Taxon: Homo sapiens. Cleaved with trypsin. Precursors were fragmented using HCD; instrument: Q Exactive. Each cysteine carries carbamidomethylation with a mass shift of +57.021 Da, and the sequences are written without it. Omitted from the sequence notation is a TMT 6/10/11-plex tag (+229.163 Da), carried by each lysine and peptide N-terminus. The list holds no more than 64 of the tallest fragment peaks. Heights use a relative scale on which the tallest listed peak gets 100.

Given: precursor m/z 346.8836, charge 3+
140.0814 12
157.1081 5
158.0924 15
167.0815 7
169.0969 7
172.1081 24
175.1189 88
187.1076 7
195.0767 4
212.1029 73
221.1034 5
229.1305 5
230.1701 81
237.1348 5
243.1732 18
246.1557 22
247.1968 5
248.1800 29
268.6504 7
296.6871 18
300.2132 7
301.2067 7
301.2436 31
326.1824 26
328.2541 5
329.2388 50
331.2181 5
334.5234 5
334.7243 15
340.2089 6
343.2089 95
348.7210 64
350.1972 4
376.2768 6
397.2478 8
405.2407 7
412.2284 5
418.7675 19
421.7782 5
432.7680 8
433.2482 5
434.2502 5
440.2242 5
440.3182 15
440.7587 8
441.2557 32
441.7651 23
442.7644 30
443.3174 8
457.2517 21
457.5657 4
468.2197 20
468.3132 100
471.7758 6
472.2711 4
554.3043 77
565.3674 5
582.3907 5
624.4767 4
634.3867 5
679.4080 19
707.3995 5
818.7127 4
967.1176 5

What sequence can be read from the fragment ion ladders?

The precursor m/z of 346.8836 at charge 3+ translates to a neutral mass of 1037.629 Da.

In the y series, reading runs from the C-terminus and begins at water plus a proton (19.018):
y1 175.1189: +156.1011 = R
y2 246.1557: +71.0368 = A
y3 343.2089: +97.0532 = P
y4 457.2517: +114.0428 = N
y5 554.3043: +97.0526 = P
What remains between the final y ion and the whole peptide (MH+)? 484.33 = tentatively R + V, after taking off the terminal +229.16, order unknown

Stepping through the b ions from the N-terminus, beginning from a proton (1.007):
b1 329.2388: +328.2315 = V with the terminal +229.16
b3 582.3907: +253.1519 = tentatively P + R, order unknown

b 329.2388 plus y 554.3043 differs from the neutral mass plus two protons by 156.10 = R

The spectrum matches VRPNPAR, whose calculated mass is 1037.630 Da.

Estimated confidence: very high
Fragment matches: 175.1189 is y1, 246.1557 is y2, 343.2089 is y3, 172.1081 is y3^2, 457.2517 is y4, 229.1305 is y4^2, 554.3043 is y5, 329.2388 is b1, 243.1732 is b2^2, 582.3907 is b3, 348.7210 is b4^2, 397.2478 is b5^2, 432.7680 is b6^2, 157.1081 is y1-H2O, 158.0924 is y1-NH3, 326.1824 is y3-NH3, 440.2242 is y4-NH3, 468.3132 is b2-NH3, 565.3674 is b3-NH3, 679.4080 is b4-NH3, 340.2089 is b4-NH3^2, 301.2436 is a1, 169.0969 is int PA, 212.1029 is int PN, 230.1701 is cleaved tag